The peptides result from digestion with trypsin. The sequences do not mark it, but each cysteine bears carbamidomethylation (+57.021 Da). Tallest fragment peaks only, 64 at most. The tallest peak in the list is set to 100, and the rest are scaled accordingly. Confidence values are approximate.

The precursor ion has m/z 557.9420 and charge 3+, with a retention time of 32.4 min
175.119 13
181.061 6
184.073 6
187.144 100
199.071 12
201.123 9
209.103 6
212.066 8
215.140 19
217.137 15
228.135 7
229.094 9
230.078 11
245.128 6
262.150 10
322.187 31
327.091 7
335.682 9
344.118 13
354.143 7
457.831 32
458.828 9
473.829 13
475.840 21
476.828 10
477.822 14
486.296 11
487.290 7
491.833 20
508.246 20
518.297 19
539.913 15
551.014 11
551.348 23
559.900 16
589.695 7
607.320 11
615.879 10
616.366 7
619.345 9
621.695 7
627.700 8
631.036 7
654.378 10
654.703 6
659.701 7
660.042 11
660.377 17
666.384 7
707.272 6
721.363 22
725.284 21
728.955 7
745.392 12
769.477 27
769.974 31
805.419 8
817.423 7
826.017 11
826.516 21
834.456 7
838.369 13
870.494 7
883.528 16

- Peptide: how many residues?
  It contains 16 residues.

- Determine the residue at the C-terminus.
  That is arginine (R).

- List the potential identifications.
  * AHDEGGTGLLNVADFR (confidence 0.99)

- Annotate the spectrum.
  175.119 (y(1)) | 209.103 (b(2)) | 322.187 (y(2)) | 354.143 (b(8)-H2O++) | 508.246 (y(4)) | 607.320 (y(5)) | 707.272 (b(8)-H2O) | 721.363 (y(6)) | 725.284 (b(8)) | 817.423 (y(7)-NH3) | 838.369 (b(9))

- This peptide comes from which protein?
  EF-hand calcium-binding domain-containing protein 6 (EFCAB6, A0A8U0SB24, Mustela putorius), residues 1471 to 1486.